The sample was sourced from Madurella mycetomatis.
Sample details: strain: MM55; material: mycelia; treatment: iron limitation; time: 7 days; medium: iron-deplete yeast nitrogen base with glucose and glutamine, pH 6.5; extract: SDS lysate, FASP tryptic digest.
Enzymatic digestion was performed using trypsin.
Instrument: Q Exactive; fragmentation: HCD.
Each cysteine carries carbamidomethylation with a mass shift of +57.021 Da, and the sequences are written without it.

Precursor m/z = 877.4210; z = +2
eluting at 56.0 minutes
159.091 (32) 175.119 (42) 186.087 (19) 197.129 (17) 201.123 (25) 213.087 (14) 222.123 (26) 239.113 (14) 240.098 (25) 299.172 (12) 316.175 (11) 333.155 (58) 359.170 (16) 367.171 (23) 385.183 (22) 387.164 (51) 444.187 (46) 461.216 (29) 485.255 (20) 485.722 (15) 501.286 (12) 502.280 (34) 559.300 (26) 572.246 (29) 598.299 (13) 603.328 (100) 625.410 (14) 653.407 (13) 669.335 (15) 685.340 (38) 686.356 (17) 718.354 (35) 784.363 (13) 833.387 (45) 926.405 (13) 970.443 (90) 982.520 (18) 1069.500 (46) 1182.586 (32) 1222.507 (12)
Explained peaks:
175.119: y1 +R
502.280: y4 +PMV
603.328: y5 +T
718.354: y6 +D
833.387: y7 +D
970.443: y8 +H
485.722: y8^2+
1069.500: y9 +V
1182.586: y10 +L
240.098: b2 +(pyro)-QQ
387.164: b3 +F
444.187: b4 +G
572.246: b5 +Q
685.340: b6 +L
485.255: y4-17
359.170: a3
186.087: GQ internal
299.172: GQL internal
333.155: QFG internal
461.216: QFGQ internal
Call: (pyro)-QQFGQLVHDDTPMVR
Probability correct: 99%
Modifications: cyclisation to pyroglutamate on the N-terminus
Elemental formula: C76H116N22O24S
Precursor mass error: +1.2 ppm
Protein: Protein phosphatase PP2A regulatory subunit A (MMYC01_209882, A0A175VQ45)
Observed mass: 1752.827 Da
Residues whose order the peaks leave open: Q1-Q2, P12-V14